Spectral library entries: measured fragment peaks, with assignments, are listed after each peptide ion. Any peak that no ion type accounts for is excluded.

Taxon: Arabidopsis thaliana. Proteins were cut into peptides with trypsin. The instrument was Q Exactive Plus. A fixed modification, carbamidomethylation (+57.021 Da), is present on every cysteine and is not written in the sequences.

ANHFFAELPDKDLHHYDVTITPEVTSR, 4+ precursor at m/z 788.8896
Masse 227.10, Int. 18 <int(PE)> | Masse 305.13, Int. 8 <b3-H2O> | Masse 323.15, Int. 17 <b3> | Masse 326.17, Int. 9 <int(LPD)> | Masse 344.69, Int. 32 <y6++> |
Masse 363.20, Int. 6 <y3> | Masse 395.21, Int. 9 <y7++> | Masse 462.27, Int. 13 <y4> | Masse 470.21, Int. 7 <b4> | Masse 591.30, Int. 12 <y5> |
Masse 684.32, Int. 9 <b17+++> | Masse 688.36, Int. 100 <y6> | Masse 817.36, Int. 18 <b7> | Masse 902.50, Int. 17 <y8> | Masse 930.46, Int. 11 <b8> |
Masse 959.45, Int. 8 <b16-H2O++> | Masse 1003.54, Int. 15 <y9> | Masse 1075.50, Int. 6 <b18++> | Masse 1102.60, Int. 9 <y10> | Masse 1112.06, Int. 13 <y19++> |
Masse 1117.02, Int. 11 <b19-H2O++> | Masse 1217.64, Int. 13 <y11> | Masse 1380.69, Int. 7 <y12>
Posterior probability: 99%

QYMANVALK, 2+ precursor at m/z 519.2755
Masse 72.08, Int. 16 <imm(V)> | Masse 84.04, Int. 15 <imm(Q-NH3)> | Masse 84.08, Int. 18 <imm(K-NH3)> | Masse 86.10, Int. 34 <imm(L/I)> | Masse 101.07, Int. 17 <a1> |
Masse 104.05, Int. 100 <imm(M)> | Masse 129.10, Int. 41 <y1-H2O> | Masse 130.09, Int. 23 <y1-NH3> | Masse 136.08, Int. 43 <imm(Y)> | Masse 147.11, Int. 52 <y1> |
Masse 175.09, Int. 4 <int(MA-CO)> | Masse 203.08, Int. 5 <int(MA)> | Masse 214.12, Int. 6 <int(NV)> | Masse 242.19, Int. 4 <y2-H2O> | Masse 260.20, Int. 25 <y2> |
Masse 264.13, Int. 31 <a2> | Masse 274.12, Int. 15 <b2-H2O> | Masse 275.10, Int. 6 <b2-NH3> | Masse 285.16, Int. 18 <int(ANV)> | Masse 292.13, Int. 6 <b2> |
Masse 317.13, Int. 10 <int(MAN)> | Masse 331.23, Int. 29 <y3> | Masse 356.19, Int. 12 <int(ANVA)> | Masse 405.16, Int. 4 <b3-H2O> | Masse 406.14, Int. 24 <b3-NH3> |
Masse 416.19, Int. 5 <int(MANV)> | Masse 430.30, Int. 13 <y4> | Masse 477.18, Int. 6 <b4-NH3> | Masse 510.27, Int. 41 <precursor-H2O++> | Masse 544.34, Int. 23 <y5> |
Masse 590.24, Int. 19 <b5-H2O> | Masse 615.38, Int. 66 <y6> | Masse 689.31, Int. 22 <b6-H2O> | Masse 690.30, Int. 10 <b6-NH3> | Masse 746.42, Int. 46 <y7> |
Masse 760.34, Int. 25 <b7-H2O> | Masse 873.42, Int. 6 <b8-H2O> | Masse 909.48, Int. 7 <y8>
Posterior probability: 99%

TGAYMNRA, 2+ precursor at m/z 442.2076
Masse 74.06, Int. 64 <a1> | Masse 104.05, Int. 6 <imm(M)> | Masse 131.08, Int. 26 <a2> | Masse 136.08, Int. 51 <imm(Y)> | Masse 159.08, Int. 100 <b2> |
Masse 212.10, Int. 6 <b3-H2O> | Masse 230.11, Int. 26 <b3> | Masse 237.61, Int. 8 <y4-NH3++> | Masse 327.66, Int. 8 <y5++> | Masse 360.20, Int. 19 <y3> |
Masse 491.24, Int. 50 <y4> | Masse 654.30, Int. 57 <y5> | Masse 725.34, Int. 28 <y6> | Masse 782.36, Int. 20 <y7>
Posterior probability: 99%

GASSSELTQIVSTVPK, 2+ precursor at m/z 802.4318
Masse 129.07, Int. 27 <b2> | Masse 129.10, Int. 61 <y1-H2O> | Masse 130.09, Int. 14 <y1-NH3> | Masse 147.11, Int. 31 <y1> | Masse 216.10, Int. 20 <b3> |
Masse 244.17, Int. 100 <y2> | Masse 531.32, Int. 36 <y5> | Masse 630.38, Int. 30 <y6> | Masse 743.47, Int. 22 <y7> | Masse 871.52, Int. 27 <y8> |
Masse 972.57, Int. 53 <y9> | Masse 974.48, Int. 19 <b10> | Masse 1085.66, Int. 24 <y10>
Posterior probability: 99%

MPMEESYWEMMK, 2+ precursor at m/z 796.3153
Masse 129.10, Int. 87 <y1-H2O> | Masse 130.09, Int. 27 <y1-NH3> | Masse 136.08, Int. 68 <imm(Y)> | Masse 147.11, Int. 63 <y1> | Masse 159.09, Int. 74 <imm(W)> |
Masse 201.11, Int. 100 <a2> | Masse 229.10, Int. 65 <b2> | Masse 278.15, Int. 46 <y2> | Masse 358.14, Int. 57 <int(PME)> | Masse 360.14, Int. 38 <b3> |
Masse 409.19, Int. 60 <y3> | Masse 487.18, Int. 36 <int(PMEE)> | Masse 489.18, Int. 21 <b4> | Masse 538.24, Int. 21 <y4> | Masse 574.22, Int. 18 <int(PMEES)> |
Masse 724.32, Int. 39 <y5> | Masse 730.80, Int. 42 <y11++> | Masse 731.30, Int. 59 <y11++ 13C> | Masse 887.39, Int. 33 <y6> | Masse 974.42, Int. 34 <y7> |
Masse 1103.45, Int. 65 <y8> | Masse 1232.50, Int. 92 <y9> | Masse 1363.55, Int. 85 <y10> | Masse 1460.59, Int. 42 <y11>
Posterior probability: 99%